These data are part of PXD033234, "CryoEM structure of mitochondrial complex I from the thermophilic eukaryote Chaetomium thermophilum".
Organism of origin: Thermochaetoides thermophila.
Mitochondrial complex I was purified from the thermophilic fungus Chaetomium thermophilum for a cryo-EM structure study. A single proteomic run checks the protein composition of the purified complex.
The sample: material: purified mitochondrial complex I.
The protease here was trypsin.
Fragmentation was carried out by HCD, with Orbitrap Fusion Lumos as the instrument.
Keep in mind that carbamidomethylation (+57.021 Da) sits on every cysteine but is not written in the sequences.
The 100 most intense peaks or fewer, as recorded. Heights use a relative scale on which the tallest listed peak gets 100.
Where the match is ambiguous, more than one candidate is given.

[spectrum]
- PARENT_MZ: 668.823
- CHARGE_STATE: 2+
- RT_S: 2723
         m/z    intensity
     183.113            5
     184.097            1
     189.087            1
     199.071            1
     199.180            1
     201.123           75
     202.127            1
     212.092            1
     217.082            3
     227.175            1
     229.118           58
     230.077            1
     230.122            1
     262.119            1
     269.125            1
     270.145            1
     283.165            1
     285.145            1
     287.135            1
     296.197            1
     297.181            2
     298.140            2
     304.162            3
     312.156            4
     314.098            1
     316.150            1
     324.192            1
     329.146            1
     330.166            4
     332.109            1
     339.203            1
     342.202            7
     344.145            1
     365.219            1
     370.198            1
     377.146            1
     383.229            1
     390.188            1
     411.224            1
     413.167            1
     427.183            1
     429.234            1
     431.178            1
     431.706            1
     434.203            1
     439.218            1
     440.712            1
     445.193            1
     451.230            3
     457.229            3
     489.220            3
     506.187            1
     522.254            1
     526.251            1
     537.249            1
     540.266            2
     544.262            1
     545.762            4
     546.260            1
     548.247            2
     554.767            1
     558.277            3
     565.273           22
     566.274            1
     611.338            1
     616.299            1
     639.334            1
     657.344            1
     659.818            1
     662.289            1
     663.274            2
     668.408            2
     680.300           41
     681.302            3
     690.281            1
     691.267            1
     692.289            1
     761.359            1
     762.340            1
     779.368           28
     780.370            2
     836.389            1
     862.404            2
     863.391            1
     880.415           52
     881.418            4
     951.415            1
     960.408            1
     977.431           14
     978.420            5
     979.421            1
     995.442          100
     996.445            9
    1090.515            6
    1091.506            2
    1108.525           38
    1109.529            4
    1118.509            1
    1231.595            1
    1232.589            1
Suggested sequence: DLLDTVDNFER
How sure: confident
PTMs: none
Elemental formula: C57H89N15O22
Bonds covered: 8 of 10
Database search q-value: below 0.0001
From protein: GrpE protein homolog (CTHT_0016060, G0S257)
Protein positions: 149-159
Taxon: Chaetomium thermophilum
Ions assigned:
ion	m/z
y8	995.442
a2	201.123
b2	229.118
y7	880.415
y5	680.300
y9	1108.525
y6	779.368
y4	565.273
y8-H2O	977.431
y8 13C	996.445
b3	342.202
y9-H2O	1090.515
y8-NH3	978.420
y9-H2O^2+	545.762
y7 13C	881.418
int. LDT	330.166
int. LDT-H2O	312.156
y9 13C	1109.529
b4	457.229
y3	451.230
y2	304.162
int. DT	217.082
y5 13C	681.302
y8-H2O^2+	489.220
b5	558.277
b5-H2O	540.266
y7-H2O	862.404
y6 13C	780.370
y5-NH3	663.274
y4-NH3	548.247
int. DTV-H2O	298.140
y7-H2O^2+	431.706
y7-NH3	863.391
int. LL-CO	199.180
a2 13C	202.127
b2 13C	230.122
y4 13C	566.274
b3-H2O	324.192
b6-H2O	639.334
y3-NH3	434.203
y2-NH3	287.135
y7^2+	440.712
y6-NH3	762.340
int. LL	227.175
precursor-H2O^2+	659.818
int. DTV	316.150
y6^2+	390.188
y5-H2O	662.289
y9-H2O^2+ 13C	546.260
int. DTVD	431.178
int. DNF	377.146
y9^2+	554.767
int. DN	230.077
a4	429.234
b4-H2O	439.218
int. DT-CO	189.087
y6-H2O	761.359
int. VDN	329.146
b6	657.344
int. NF	262.119
int. DNFE	506.187
int. DT-H2O	199.071
y8-NH3 13C	979.421